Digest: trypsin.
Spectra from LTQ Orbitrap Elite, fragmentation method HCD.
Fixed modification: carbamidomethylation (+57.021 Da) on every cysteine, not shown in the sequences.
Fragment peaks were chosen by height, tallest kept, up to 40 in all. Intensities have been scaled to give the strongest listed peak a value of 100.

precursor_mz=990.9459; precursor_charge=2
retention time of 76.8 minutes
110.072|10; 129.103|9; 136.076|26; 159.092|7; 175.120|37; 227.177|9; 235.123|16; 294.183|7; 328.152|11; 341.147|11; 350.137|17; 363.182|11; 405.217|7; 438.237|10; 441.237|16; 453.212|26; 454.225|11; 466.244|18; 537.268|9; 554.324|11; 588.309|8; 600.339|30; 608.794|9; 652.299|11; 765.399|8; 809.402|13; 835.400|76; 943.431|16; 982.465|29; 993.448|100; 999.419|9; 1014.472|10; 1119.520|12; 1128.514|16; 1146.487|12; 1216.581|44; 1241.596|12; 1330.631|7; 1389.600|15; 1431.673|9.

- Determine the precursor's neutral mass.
  Neutral mass = 2 × (m/z − 1.00728) = 1979.877 Da.

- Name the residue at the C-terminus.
  Arginine (R).

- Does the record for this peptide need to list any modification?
  No, none.

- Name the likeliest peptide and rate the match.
    YADAETNPHFPGIDYDR, probability 99%

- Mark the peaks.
  175.120 (y1), 453.212 (y3), 835.400 (y7), 982.465 (y8), 1119.520 (y9), 1216.581 (y10), 608.794 (y10^2), 1330.631 (y11), 1431.673 (y12), 350.137 (b3), 999.419 (b9), 1146.487 (b10), 110.072 (imm(H)), 136.076 (imm(Y))

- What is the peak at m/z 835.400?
  m/z 835.400: y7, the last 7 residues (PGIDYDR), charge 1+.

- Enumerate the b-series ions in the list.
  b3, b9 and b10.

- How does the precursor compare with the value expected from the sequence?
  The error is +6.2 ppm relative to the theoretical m/z of 990.9398.